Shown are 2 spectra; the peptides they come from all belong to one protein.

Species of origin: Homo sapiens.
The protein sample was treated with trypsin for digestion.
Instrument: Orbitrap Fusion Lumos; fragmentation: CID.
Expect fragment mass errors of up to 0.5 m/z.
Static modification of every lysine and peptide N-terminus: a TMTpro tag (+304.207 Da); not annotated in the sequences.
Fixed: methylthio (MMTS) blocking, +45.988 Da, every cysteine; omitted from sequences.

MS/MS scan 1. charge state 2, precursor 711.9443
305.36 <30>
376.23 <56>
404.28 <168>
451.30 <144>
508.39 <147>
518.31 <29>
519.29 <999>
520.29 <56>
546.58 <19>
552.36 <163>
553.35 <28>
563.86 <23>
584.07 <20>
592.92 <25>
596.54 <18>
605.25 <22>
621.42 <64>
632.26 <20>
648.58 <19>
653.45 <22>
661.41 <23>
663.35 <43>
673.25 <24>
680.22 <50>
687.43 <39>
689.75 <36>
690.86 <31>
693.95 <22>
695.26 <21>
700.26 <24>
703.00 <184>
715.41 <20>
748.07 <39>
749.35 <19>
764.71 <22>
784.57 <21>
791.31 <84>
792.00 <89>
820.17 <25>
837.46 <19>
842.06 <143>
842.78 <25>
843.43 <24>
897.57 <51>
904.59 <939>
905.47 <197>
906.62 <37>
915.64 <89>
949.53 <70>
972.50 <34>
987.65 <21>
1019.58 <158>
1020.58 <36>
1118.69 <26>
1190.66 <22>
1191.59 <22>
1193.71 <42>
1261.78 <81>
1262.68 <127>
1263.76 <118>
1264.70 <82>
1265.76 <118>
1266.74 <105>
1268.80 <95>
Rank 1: VDPVSLGK - near certain, 99%
Matched peaks: a1 376.23; b1 404.28; y1 451.30; y2 508.39; b2 519.29; b2 13C 520.29; y3 621.42; a4 687.43; precursor-H2O²⁺ 703.00; b4 715.41; b5-H2O 784.57; b6-H2O 897.57; y6 904.59; y6 13C 905.47; b6 915.64; b7 972.50; y7 1019.58; y7 13C 1020.58

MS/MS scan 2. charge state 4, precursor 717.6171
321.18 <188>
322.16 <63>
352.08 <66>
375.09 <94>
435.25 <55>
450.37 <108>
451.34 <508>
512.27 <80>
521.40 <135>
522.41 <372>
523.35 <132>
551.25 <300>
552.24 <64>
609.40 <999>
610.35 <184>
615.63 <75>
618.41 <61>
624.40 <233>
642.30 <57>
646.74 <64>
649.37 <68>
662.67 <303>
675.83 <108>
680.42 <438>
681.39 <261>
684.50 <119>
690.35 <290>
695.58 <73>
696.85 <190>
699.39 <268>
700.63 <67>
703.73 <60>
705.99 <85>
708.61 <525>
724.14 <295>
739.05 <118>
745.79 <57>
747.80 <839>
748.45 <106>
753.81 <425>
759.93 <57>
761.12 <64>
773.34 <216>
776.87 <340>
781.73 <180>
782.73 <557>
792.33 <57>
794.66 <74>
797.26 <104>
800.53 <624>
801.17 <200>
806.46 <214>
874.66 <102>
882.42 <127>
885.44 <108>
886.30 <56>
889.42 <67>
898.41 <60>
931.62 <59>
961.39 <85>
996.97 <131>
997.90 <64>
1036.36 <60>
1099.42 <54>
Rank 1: MDPASSGEGRPVSGHTDTTASAK - near certain, 99%
Matched peaks: y1 451.34; y2 522.41; b2 551.25; b2 13C 552.24; y3 609.40; y3 13C 610.35; b16³⁺ 624.40; b17³⁺ 662.67; y4 680.42; y11²⁺ 690.35; b11²⁺ 695.58; b20³⁺ 753.81; y21³⁺ 773.34; b21³⁺ 782.73; b5 806.46; y6 882.42; b15²⁺ 885.44

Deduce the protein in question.
G protein-regulated inducer of neurite outgrowth 1 (GPRIN1, Q7Z2K8).

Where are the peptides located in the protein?
MDPASSGEGRPVSGHTDTTASAK (377-399), VDPVSLGK (416-423).

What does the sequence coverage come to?
The peptides cover 31 of the 1008 residues, i.e. 3%.